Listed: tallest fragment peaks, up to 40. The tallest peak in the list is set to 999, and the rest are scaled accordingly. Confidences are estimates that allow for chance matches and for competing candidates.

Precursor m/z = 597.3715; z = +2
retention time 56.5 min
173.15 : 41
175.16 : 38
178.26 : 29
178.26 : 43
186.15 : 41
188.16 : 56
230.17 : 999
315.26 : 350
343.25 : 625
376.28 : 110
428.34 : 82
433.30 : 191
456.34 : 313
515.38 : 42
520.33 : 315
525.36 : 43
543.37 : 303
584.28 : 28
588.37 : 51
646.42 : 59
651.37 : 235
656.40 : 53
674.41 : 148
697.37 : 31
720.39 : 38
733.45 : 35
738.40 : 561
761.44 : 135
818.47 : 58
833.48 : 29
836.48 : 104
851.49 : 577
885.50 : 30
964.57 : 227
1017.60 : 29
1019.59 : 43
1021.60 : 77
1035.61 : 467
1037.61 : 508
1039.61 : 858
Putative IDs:
- [+229.1629]-LLSMSGK[+229.1629] (0.99)
Modified residues: a TMT 6/10/11-plex tag on the N-terminus and a TMT 6/10/11-plex tag on K7; Calculated monoisotopic mass: 1192.7255 Da; Stretches of unproven order: none
Marked peaks: 376.28 y1 | 433.30 y2 | 520.33 y3 | 651.37 y4 | 738.40 y5 | 851.49 y6 | 343.25 b1 | 456.34 b2 | 543.37 b3 | 674.41 b4 | 761.44 b5 | 818.47 b6 | 720.39 y5-H2O | 833.48 y6-H2O | 525.36 b3-H2O | 656.40 b4-H2O | 315.26 a1 | 428.34 a2 | 515.38 a3 | 646.42 a4 | 733.45 a5 | 588.37 prec-H2O++ | 230.17 intact tag

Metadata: Biological source: Cricetulus griseus. The study compares the proteomes of antibody-producing Chinese hamster lung (CHL-YN) cells, antibody-producing CHO-K1 cells and Chinese hamster lung tissue. The aim is to find which features of the fast-growing CHL-YN host come from the tissue and which are unique to the cell line. Biological triplicates of each group were TMT10plex-labelled, pooled and fractionated into 24 fractions, so each run holds all groups. The sample: tmt channels: CHO-K1-IgG cells, CHL-YN-IgG cells, lung tissue (triplicates); fraction: 23. Enzyme used for proteolysis: trypsin. Acquired on Orbitrap Fusion Lumos with HCD.